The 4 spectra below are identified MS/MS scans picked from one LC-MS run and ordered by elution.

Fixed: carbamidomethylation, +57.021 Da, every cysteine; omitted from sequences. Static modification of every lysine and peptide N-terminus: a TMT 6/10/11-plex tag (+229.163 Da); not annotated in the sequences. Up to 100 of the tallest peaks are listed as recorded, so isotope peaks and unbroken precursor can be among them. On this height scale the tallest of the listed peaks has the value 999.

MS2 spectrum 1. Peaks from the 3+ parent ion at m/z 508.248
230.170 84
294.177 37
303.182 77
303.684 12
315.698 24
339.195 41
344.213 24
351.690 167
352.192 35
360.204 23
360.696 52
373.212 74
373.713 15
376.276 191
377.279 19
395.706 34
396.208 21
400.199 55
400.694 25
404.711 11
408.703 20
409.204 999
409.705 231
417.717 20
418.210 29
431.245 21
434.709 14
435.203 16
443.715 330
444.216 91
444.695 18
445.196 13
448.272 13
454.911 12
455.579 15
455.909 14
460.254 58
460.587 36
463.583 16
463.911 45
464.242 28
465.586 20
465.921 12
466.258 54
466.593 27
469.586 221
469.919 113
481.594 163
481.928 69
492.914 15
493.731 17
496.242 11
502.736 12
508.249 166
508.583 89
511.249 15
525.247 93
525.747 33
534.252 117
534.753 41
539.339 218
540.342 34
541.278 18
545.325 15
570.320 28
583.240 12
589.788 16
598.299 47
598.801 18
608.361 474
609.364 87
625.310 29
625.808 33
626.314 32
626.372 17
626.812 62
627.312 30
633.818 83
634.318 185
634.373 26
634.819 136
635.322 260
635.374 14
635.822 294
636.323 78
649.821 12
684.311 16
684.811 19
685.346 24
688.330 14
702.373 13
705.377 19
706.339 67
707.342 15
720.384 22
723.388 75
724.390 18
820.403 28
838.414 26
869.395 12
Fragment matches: 376.276 y1+; 539.339 y2+; 706.339 y3+; 344.213 b1+; 431.245 b2+; 294.177 b3++; 702.373 b4+; 351.690 b4++; 409.204 b5++; 608.361 y3-H3PO4+; 688.330 y3-H2O+; 723.388 y4-H3PO4+; 838.414 y5-H3PO4+; 541.278 y7-H3PO4++; 570.320 b3-NH3+; 685.346 b4-NH3+; 400.199 b5-H2O++; 400.694 b5-NH3++; 443.715 b6-H3PO4++; 525.247 b7-H3PO4++; 508.249 precursor+++; 230.170 whole tag; 352.192 b4++ iso1; 377.279 y1+ iso1; 409.705 b5++ iso1; 444.216 b6-H3PO4++ iso1; 508.583 precursor+++ iso1; 525.747 b7-H3PO4++ iso1; 540.342 y2+ iso1; 609.364 y3-H3PO4+ iso1; 707.342 y3+ iso1; 724.390 y4-H3PO4+ iso1
Leading candidate: NSRDDS[Phospho]YK
Reliability: firm, 99%
Bond coverage: 7 of 7 | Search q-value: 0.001 | Taxon: Plasmodium falciparum

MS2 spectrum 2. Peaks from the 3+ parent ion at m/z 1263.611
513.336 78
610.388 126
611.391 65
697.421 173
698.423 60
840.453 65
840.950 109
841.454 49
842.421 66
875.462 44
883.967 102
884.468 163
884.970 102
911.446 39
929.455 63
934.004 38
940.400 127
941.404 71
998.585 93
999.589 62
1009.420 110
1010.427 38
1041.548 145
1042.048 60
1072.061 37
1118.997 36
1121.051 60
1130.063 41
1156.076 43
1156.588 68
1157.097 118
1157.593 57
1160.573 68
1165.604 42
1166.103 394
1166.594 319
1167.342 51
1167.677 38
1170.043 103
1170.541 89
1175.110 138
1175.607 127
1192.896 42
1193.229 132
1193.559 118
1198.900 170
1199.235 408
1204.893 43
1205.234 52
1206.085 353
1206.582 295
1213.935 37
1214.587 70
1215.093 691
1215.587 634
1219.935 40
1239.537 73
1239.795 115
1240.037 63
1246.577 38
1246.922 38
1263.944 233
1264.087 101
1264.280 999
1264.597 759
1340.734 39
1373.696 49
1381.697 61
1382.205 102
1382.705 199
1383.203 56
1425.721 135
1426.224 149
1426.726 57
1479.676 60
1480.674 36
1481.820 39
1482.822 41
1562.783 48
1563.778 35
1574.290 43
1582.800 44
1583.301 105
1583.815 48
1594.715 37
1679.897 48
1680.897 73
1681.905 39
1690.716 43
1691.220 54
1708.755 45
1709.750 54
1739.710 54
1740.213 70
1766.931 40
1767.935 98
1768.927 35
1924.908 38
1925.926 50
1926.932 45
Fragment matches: 513.336 y2+; 610.388 y3+; 697.421 y4+; 998.585 y7+; 1340.734 y10+; 1679.897 y13+; 840.453 y13++; 1766.931 y14+; 883.967 y14++; 1381.697 y23++; 940.400 b6+; 1479.676 b11+; 1708.755 b13+; 875.462 y14-NH3++; 842.421 b6-H3PO4+; 929.455 b7-H3PO4+; 1009.420 b7-H2O+; 1690.716 b13-H2O+; 1924.908 b16-H3PO4+; 611.391 y3+ iso1; 698.423 y4+ iso1; 840.950 y13++ iso1; 841.454 y13++ iso2; 884.468 y14++ iso1; 884.970 y14++ iso2; 941.404 b6+ iso1; 999.589 y7+ iso1; 1010.427 b7-H2O+ iso1; 1382.205 y23++ iso1; 1382.705 y23++ iso2; 1383.203 y23++ iso3; 1480.674 b11+ iso1; 1680.897 y13+ iso1; 1681.905 y13+ iso2; 1709.750 b13+ iso1; 1925.926 b16-H3PO4+ iso1; 1926.932 b16-H3PO4+ iso2
Leading candidate: S[Phospho]NDTNVSPNQINDTNVSPNQINDTTVSPHK
Reliability: good, 90%
Alternatives: SNDT[Phospho]NVSPNQINDTNVSPNQINDTTVSPHK [speculative, 5%]
Bond coverage: 11 of 29 | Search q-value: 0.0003 | Taxon: Plasmodium falciparum

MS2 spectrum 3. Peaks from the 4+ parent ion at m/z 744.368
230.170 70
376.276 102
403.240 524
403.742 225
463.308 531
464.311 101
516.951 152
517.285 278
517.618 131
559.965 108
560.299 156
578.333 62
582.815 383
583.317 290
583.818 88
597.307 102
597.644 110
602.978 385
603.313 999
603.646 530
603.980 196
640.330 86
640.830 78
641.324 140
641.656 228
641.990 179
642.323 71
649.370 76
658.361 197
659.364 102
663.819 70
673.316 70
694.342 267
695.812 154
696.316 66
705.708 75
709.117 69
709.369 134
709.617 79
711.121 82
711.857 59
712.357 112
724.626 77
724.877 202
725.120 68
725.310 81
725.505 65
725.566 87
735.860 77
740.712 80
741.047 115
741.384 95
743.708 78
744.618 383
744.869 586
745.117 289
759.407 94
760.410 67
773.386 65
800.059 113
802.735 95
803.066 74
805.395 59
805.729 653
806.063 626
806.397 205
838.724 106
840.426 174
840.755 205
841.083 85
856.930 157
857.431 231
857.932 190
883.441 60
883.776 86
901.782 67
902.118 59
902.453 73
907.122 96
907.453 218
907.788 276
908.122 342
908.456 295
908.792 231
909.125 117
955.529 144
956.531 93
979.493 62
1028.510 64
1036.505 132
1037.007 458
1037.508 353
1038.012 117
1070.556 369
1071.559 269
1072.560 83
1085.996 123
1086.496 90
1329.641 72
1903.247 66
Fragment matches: 376.276 y1+; 463.308 y2+; 578.333 y3+; 649.370 y4+; 403.240 y5++; 582.815 y8++; 640.330 y9++; 516.951 y11+++; 559.965 y12+++; 602.978 y13+++; 641.324 y14+++; 658.361 b4+; 759.407 b5+; 709.369 y10-H2O++; 955.529 b7-H3PO4+; 1070.556 b8-H3PO4+; 856.930 b13-H3PO4++; 1036.505 b16-H3PO4++; 230.170 whole tag; 403.742 y5++ iso1; 464.311 y2+ iso1; 517.285 y11+++ iso1; 517.618 y11+++ iso2; 560.299 y12+++ iso1; 583.317 y8++ iso1; 583.818 y8++ iso2; 640.830 y9++ iso1; 641.656 y14+++ iso1; 641.990 y14+++ iso2; 642.323 y14+++ iso3; 659.364 b4+ iso1; 760.410 b5+ iso1; 857.431 b13-H3PO4++ iso1; 857.932 b13-H3PO4++ iso2; 956.531 b7-H3PO4+ iso1; 1071.559 b8-H3PO4+ iso1; 1072.560 b8-H3PO4+ iso2
Leading candidate: ELGETLT[Phospho]DEELRDMIDRADSK
Reliability: firm, 98%
Bond coverage: 13 of 20 | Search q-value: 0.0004 | Taxon: Plasmodium falciparum

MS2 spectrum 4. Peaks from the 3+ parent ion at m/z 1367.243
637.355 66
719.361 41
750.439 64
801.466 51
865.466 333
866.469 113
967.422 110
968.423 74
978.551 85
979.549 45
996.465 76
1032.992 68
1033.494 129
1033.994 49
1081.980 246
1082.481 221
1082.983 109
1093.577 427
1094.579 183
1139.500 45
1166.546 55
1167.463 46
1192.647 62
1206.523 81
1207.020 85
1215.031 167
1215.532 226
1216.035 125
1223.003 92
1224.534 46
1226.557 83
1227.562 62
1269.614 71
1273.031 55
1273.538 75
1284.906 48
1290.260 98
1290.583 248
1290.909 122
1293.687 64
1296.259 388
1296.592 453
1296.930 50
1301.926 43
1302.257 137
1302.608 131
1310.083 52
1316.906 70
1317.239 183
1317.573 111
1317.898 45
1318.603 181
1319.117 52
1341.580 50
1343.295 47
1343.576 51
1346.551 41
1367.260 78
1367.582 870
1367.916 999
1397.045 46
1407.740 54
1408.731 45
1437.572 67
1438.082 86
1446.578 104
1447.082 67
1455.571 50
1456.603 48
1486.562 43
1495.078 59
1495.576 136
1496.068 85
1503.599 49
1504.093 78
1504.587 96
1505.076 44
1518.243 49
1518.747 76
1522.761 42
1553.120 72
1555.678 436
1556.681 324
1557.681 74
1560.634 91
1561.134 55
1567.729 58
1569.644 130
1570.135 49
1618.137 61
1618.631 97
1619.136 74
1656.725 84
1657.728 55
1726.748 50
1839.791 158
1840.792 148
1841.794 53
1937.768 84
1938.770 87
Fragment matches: 637.355 y3+; 750.439 y4+; 865.466 y5+; 978.551 y6+; 1093.577 y7+; 1192.647 y8+; 1293.687 y9+; 1407.740 y10+; 1522.761 y11+; 1081.980 y16++; 1273.031 y19++; 719.361 b4+; 996.465 b6+; 1226.557 b8+; 1341.580 b9+; 1456.603 b10+; 1555.678 b11+; 1656.725 b12+; 1937.768 b14+; 801.466 y5-CH4SO+; 1032.992 y16-H3PO4++; 1839.791 b14-H3PO4+; 866.469 y5+ iso1; 979.549 y6+ iso1; 1033.494 y16-H3PO4++ iso1; 1033.994 y16-H3PO4++ iso2; 1082.481 y16++ iso1; 1082.983 y16++ iso2; 1094.579 y7+ iso1; 1227.562 b8+ iso1; 1273.538 y19++ iso1; 1408.731 y10+ iso1; 1556.681 b11+ iso1; 1557.681 b11+ iso2; 1657.728 b12+ iso1; 1840.792 b14-H3PO4+ iso1; 1841.794 b14-H3PO4+ iso2; 1938.770 b14+ iso1
Leading candidate: CSLENYTEDDVTS[Phospho]NPS[Phospho]NDFDNTVDIDLNM[Oxidation]K
Reliability: good, 95%
Bond coverage: 17 of 29 | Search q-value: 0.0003 | Taxon: Plasmodium falciparum

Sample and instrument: The sample comes from Plasmodium falciparum 3D7. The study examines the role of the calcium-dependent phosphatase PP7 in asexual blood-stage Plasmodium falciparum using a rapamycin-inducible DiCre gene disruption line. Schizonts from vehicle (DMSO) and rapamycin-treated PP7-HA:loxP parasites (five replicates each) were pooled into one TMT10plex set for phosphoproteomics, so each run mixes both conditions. Sample details: strain: 3D7 DiCre PP7-HA:loxP; material: schizonts (saponin-lysed parasite pellet); medium: RPMI 1640 with Albumax II in human erythrocytes; extract: SMOAC phosphopeptide enrichment, basic reversed-phase fractionation; tmt channels: vehicle (DMSO) vs rapamycin-induced PP7 disruption, 5 each; fraction: fraction 4. Protein cleavage by trypsin. Instrument: Orbitrap Eclipse (fragmentation by CID).